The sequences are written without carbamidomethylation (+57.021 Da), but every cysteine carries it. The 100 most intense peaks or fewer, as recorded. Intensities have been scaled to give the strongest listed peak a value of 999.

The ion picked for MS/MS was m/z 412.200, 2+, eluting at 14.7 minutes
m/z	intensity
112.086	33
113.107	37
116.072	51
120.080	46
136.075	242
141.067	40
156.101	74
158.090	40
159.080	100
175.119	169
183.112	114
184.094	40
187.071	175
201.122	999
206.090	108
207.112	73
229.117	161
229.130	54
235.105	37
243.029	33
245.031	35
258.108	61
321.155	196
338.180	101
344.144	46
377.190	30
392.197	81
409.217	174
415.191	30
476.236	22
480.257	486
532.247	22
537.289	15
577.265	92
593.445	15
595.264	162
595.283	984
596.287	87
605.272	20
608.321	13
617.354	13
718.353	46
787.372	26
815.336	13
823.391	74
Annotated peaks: [(112.086, "imm R-17"), (136.075, "imm Y"), (158.090, "y1-17"), (175.119, "y1"), (187.071, "int. DA"), (201.122, "a2"), (207.112, "int. AY-28"), (229.117, "b2"), (235.105, "int. AY"), (258.108, "int. DAA"), (321.155, "y2-17"), (338.180, "y2"), (344.144, "b3"), (392.197, "y3-17"), (409.217, "y3"), (480.257, "y4"), (577.265, "y5-18"), (595.283, "y5"), (596.287, "y5+i"), (823.391, "p")]
Assignment: DLDAAYR 0.99
Mods: none
Monoisotopic mass: 822.3872 Da
Bonds covered: 5 of 6
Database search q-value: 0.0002
Precursor neutral mass: 822.385 Da
Residues whose order the peaks leave open: D1-L2

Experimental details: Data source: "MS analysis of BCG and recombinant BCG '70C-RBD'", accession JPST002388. Conditions of this sample: organism: Mycobacterium bovis BCG; medium: Sauton medium; extract: SDS-PAGE gel band, in-gel trypsin digest. enzyme=trypsin. Acquired on TripleTOF 5600.